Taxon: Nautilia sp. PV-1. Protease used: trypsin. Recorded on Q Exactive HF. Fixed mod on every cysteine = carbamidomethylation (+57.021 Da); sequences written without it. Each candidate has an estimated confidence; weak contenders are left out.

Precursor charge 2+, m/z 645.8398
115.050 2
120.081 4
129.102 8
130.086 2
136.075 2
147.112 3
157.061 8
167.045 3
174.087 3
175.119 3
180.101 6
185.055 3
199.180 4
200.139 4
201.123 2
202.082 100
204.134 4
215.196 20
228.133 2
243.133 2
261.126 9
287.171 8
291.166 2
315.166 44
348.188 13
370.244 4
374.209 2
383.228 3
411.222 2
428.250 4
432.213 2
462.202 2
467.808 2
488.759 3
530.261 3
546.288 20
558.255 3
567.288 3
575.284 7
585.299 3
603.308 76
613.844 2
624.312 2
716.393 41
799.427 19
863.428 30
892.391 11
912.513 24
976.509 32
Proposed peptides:
* SNILM[Oxidation]IGPTGSGK | confident
Modifications: oxidation on M5 | Matched intensity: 84% | Cleavages seen: 10 of 12 | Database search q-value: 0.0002 | Stretches of unproven order: S1-N2, P8-T9
Fragment ions:
m/z 147.112: y1
m/z 204.134: y2
m/z 291.166: y3
m/z 348.188: y4
m/z 546.288: y6
m/z 603.308: y7
m/z 716.393: y8
m/z 863.428: y9
m/z 432.213: y9^2
m/z 976.509: y10
m/z 488.759: y10^2
m/z 202.082: b2
m/z 315.166: b3
m/z 428.250: b4
m/z 575.284: b5
m/z 129.102: y1-H2O
m/z 130.086: y1-NH3
m/z 585.299: y7-H2O
m/z 799.427: y9-CH4SO
m/z 912.513: y10-CH4SO
m/z 185.055: b2-NH3
m/z 411.222: b4-NH3
m/z 558.255: b5-NH3
m/z 174.087: a2
m/z 287.171: a3
m/z 613.844: prec-CH4SO^2
m/z 200.139: int. NI-CO
m/z 228.133: int. NI
m/z 261.126: int. LM[Oxidation]
m/z 374.209: int. ILM[Oxidation]